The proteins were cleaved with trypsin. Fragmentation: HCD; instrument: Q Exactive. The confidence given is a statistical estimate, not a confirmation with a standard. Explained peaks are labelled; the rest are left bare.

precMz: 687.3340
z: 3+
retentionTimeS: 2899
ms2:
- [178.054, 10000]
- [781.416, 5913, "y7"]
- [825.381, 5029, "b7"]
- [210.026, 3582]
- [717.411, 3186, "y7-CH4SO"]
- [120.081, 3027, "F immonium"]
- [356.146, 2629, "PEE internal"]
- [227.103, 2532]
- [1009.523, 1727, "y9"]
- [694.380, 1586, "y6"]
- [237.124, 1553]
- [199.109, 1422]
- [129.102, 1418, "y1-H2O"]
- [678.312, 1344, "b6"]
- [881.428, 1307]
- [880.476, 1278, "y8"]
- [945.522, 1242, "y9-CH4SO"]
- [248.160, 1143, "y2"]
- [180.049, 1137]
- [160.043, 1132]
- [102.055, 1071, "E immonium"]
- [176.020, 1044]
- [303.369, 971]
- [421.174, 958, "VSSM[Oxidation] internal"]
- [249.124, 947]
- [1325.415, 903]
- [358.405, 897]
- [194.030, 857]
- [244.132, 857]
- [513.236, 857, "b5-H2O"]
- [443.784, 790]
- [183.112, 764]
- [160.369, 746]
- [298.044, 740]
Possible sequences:
  GEDKTFFPEEVSSM[Oxidation]VLTK (confidence 90%)
Molecular formula: C91H142N20O32S
Theoretical neutral mass: 2058.9820 Da
Explained intensity: 50%
Backbone bonds with an ion: 7 of 17